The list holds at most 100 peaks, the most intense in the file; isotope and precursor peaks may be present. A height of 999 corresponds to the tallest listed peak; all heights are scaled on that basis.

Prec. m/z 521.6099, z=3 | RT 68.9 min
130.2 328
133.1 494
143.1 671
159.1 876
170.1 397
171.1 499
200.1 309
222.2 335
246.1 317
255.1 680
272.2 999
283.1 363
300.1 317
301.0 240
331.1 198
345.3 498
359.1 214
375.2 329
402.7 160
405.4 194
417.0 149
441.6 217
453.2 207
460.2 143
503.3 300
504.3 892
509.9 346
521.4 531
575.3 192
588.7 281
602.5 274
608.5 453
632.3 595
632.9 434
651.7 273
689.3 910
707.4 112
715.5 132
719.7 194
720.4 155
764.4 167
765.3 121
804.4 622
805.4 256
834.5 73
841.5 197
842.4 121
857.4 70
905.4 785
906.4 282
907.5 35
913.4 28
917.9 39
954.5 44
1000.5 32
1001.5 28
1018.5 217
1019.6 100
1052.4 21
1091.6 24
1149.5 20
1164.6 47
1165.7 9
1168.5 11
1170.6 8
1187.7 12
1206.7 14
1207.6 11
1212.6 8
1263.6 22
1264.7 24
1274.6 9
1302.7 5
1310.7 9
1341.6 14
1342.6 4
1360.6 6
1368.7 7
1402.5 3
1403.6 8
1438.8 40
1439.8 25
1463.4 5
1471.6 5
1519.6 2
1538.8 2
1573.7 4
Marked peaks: 375.2 y3, 503.3 y4, 689.3 y5, 345.3 y5^2, 804.4 y6, 402.7 y6^2, 905.4 y7, 453.2 y7^2, 1018.5 y8, 509.9 y8^2, 575.3 y9^2, 1206.7 y10, 1263.6 y11, 632.3 y11^2, 300.1 b2, 1000.5 y8-H2O, 857.4 b8-NH3, 272.2 a2, 159.1 immonium W, 805.4 y6+i, 906.4 y7+i, 1019.6 y8+i, 1207.6 y10+i
Likeliest peptide: WLGGMLTN[Deamidated]WKTVR (99%)
Mods: deamidation on N8; Chemical formula: C72H111N19O18S; Share of listed intensity explained: 43%; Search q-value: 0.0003

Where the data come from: Protein digestion was performed with trypsin. Spectra from Orbitrap Fusion, fragmentation method HCD. Low-resolution MS/MS; allow 0.5 m/z on fragment masses.